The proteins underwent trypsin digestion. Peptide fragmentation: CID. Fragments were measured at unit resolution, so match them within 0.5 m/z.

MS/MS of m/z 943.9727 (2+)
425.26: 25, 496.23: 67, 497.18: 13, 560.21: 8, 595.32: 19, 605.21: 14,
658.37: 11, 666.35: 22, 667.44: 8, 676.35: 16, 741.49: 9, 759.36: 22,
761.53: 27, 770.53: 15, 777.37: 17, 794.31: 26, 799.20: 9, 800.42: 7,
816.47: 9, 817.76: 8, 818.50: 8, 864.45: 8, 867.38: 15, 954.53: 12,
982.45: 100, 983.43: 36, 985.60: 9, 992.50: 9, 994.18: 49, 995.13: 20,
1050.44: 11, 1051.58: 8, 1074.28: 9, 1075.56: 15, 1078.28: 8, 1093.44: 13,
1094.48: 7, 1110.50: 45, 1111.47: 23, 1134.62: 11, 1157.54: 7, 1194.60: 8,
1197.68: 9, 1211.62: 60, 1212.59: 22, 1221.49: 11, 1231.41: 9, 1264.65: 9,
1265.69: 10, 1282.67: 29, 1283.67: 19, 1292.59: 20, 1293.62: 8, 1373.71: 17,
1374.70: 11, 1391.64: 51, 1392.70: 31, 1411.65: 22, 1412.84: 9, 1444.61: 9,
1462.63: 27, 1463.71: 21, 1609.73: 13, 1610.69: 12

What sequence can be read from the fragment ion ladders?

The neutral mass is 1885.931 Da for the 2+ precursor at m/z 943.9727.

For the y series, read from the C-terminus and start from water plus a proton (19.018):
y(n) 425.26: +406.24 = an unread stretch
y(n) 496.23: +70.97 = A
y(n) 595.32: +99.09 = V
y(n) 666.35: +71.03 = A
y(n) 794.31: +127.96 = K/Q
y(n) 982.45: +188.14 = perhaps G + M, or S + T (order unknown)
y(n) 1110.50: +128.05 = K/Q
y(n) 1211.62: +101.12 = T
y(n) 1282.67: +71.05 = A
y(n) 1411.65: +128.98 = E
From the last y ion to the whole peptide (MH+): 475.29 = an unread stretch

The b-ion series, read from the N-terminus, with a start of 1.007 (one proton):
b(n) 605.21: +604.20 = an unread stretch
b(n) 676.35: +71.14 = A
b(n) 777.37: +101.02 = T
b(n) 992.50: +215.13 = perhaps K/Q + S, or N + T (order unknown)
b(n) 1093.44: +100.94 = T
b(n) 1221.49: +128.05 = K/Q
b(n) 1292.59: +71.10 = A
b(n) 1391.64: +99.05 = V
b(n) 1462.63: +70.99 = A
b(n) 1609.73: +147.10 = F
Gap between the last b ion and the whole peptide (MH+, less water): 259.20 = perhaps C(+57.02) + V, or K/Q + M (order unknown)

Given the precursor mass, the b ion at 992.50 and the y ion at 982.45 break bonds that are 87.00 apart: S

So far the sequence reads <gap 475.29>EAT(K/Q)ST(K/Q)AVAF<gap 259.20>, with masses in place of the unread parts.

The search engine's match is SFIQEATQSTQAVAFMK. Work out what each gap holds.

Gap 475.29 -> SFIQ (475.243)
Gap 259.20 -> MK (259.135)
Total: 1885.924 Da calculated, 1885.931 Da from the precursor.

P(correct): 99%
Fragment ions: 982.45 (y9), 496.23 (y4), 1211.62 (y11), 1391.64 (b13), 1110.50 (y10), 983.43 (y9+i), 1392.70 (b13+i), 1282.67 (y12), 1462.63 (b14), 794.31 (y7), 425.26 (y3), 1111.47 (y10+i), 1212.59 (y11+i), 759.36 (b7-H2O), 666.35 (y6), 1411.65 (y13), 1463.71 (b14+i), 1292.59 (b12), 1283.67 (y12+i), 595.32 (y5), 777.37 (b7), 1373.71 (b13-H2O), 676.35 (b6), 770.53 (y14^2), 1075.56 (b10-H2O), 605.21 (b5), 1093.44 (b10), 497.18 (y4+i), 1609.73 (b15), 1610.69 (b15+i), 1374.70 (b13-H2O+i), 1221.49 (b11), 658.37 (b6-H2O), 992.50 (b9), 1412.84 (y13+i), 1444.61 (b14-H2O), 1264.65 (y12-H2O), 1194.60 (y11-NH3), 667.44 (y6+i), 1293.62 (b12+i), 1094.48 (b10+i)